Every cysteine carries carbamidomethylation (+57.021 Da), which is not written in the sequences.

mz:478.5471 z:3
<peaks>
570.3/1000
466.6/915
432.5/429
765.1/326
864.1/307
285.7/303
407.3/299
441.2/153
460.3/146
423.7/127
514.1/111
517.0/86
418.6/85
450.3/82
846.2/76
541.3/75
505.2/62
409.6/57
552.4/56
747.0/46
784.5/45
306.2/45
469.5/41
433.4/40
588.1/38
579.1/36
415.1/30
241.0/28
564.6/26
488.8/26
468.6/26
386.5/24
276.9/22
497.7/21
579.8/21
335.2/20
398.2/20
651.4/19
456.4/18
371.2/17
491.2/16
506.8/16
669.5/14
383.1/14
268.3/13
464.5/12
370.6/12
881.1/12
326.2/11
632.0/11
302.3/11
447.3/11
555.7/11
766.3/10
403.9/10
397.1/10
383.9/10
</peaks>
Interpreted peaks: 306.2 [y2+ +MR] | 407.3 [y3+ +T] | 570.3 [y4+ +Y] | 285.7 [y4++] | 784.5 [y6+ +DV] | 450.3 [y7++ +D] | 432.5 [b7++] | 514.1 [b8++ +Y] | 552.4 [y4-H2O+] | 441.2 [y7-H2O++] | 241.0 [b2-H2O+] | 423.7 [b7-H2O++]
Best candidate: EEYIDDVYTMR
Chance of being right: 99%
Not ruled out: n/a
Theoretical neutral mass: 1432.6180 Da
Mass error: +1.0 ppm
Explained intensity: 49%
Backbone bonds with an ion: 5 of 10
Neutral mass: 1432.619 Da

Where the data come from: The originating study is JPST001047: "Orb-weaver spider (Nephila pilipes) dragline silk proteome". The sample was sourced from Nephila pilipes. Proteins were subjected to digestion with trypsin. Acquired on LTQ Orbitrap. Low-resolution MS/MS; allow 0.5 m/z on fragment masses.